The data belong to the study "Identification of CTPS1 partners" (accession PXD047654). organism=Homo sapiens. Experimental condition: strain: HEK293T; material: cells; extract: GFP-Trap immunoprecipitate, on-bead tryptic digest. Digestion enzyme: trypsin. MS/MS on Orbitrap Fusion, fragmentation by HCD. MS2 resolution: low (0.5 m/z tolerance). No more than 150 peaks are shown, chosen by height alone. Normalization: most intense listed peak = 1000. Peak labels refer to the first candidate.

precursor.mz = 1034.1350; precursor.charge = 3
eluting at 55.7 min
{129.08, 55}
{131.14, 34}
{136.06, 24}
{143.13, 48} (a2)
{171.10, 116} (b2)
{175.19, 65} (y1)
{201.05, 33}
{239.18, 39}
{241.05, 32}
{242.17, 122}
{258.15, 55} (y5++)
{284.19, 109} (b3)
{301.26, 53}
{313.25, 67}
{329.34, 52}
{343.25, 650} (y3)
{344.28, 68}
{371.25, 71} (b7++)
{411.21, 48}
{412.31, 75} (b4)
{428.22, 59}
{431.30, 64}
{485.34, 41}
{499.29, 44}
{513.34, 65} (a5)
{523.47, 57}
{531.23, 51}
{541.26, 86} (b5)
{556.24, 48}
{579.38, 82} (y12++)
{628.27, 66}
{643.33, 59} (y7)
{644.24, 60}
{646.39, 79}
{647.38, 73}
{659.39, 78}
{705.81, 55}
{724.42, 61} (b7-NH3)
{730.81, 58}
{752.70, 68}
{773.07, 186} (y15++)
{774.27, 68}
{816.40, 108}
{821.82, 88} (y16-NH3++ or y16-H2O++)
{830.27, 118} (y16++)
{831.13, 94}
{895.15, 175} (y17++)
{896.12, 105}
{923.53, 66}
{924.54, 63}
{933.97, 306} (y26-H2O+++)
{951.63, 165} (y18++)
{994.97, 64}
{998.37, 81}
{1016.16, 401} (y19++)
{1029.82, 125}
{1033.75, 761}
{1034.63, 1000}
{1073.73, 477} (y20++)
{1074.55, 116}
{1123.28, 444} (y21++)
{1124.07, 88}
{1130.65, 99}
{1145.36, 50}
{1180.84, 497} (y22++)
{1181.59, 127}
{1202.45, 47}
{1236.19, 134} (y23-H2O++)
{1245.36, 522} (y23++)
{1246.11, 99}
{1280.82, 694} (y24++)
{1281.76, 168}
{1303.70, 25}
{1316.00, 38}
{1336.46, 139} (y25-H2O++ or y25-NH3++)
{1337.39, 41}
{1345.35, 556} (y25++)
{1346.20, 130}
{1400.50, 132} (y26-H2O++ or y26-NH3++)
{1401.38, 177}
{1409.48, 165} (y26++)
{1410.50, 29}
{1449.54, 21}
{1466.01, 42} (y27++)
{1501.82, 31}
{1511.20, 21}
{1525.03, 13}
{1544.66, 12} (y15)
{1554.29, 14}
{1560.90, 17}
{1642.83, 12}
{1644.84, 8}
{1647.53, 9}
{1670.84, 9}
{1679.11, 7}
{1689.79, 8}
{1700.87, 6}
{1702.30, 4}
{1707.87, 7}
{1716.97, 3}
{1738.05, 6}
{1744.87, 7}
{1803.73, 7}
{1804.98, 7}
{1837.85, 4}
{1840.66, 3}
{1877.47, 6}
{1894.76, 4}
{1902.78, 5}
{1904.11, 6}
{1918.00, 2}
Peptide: VAIQEAEDVDELEDEEEGAETRGAGDPAR, 0.99
PTMs: none
Monoisotopic mass: 3099.3752 Da
Precursor mass error: +2.6 ppm
Matched intensity: 55%
Bond coverage: 18 of 28
Measured neutral mass: 3099.383 Da